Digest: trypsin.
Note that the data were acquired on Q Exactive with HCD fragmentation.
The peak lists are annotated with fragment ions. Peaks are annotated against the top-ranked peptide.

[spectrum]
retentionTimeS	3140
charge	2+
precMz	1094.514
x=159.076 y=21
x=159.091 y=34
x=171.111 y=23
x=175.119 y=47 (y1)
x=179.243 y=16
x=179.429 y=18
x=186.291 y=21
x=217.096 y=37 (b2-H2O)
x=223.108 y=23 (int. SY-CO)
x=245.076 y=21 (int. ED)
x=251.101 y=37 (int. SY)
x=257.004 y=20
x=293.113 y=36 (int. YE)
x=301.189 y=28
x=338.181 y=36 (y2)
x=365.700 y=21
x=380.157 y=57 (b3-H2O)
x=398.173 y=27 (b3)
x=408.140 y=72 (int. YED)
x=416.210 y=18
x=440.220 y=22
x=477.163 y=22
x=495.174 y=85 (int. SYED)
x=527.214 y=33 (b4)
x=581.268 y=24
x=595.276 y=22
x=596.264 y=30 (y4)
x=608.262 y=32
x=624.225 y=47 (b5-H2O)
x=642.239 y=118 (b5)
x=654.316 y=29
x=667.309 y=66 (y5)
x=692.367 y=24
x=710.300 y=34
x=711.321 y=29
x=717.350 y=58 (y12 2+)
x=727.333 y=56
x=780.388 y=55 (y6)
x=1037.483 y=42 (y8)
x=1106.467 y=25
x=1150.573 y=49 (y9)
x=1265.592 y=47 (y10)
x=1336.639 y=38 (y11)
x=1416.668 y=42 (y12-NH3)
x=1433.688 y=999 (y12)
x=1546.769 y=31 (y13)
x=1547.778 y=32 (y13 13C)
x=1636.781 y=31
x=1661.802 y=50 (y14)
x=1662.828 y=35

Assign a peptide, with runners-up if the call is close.
FSYEDIPADLQELAEEYR [very likely, 90%]

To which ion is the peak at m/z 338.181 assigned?
Ion y2 is the peak at m/z 338.181: the last 2 residues (YR), charge 1+.